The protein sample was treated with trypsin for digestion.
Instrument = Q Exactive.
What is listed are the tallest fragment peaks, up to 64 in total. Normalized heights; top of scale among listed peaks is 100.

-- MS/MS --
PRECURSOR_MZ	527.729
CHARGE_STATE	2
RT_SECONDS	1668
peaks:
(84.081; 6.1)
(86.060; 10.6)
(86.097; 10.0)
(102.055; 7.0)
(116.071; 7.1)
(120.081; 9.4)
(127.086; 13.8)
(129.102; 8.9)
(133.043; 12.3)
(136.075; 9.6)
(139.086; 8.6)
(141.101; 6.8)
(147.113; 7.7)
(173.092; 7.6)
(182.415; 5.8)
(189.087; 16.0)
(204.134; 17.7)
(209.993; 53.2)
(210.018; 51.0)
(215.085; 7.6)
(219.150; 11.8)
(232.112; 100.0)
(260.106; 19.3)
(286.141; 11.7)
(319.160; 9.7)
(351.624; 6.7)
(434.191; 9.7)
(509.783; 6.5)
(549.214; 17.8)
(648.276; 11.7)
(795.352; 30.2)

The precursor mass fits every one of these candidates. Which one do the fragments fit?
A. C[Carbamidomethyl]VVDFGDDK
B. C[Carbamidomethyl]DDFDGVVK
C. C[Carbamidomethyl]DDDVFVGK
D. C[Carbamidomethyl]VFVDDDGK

D, which is C[Carbamidomethyl]VFVDDDGK. Matching b and y ions: 4 for A, 1 for B, 2 for C and 8 for D.

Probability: 99%
Assignments: {"a2": 232.112, "y7": 795.352, "b2": 260.106, "y5": 549.214, "y2": 204.134, "a1": 133.043, "y6": 648.276, "y4": 434.191, "y3": 319.160, "immonium F": 120.081, "y1-H2O": 129.102, "y1": 147.113, "immonium K-NH3": 84.081}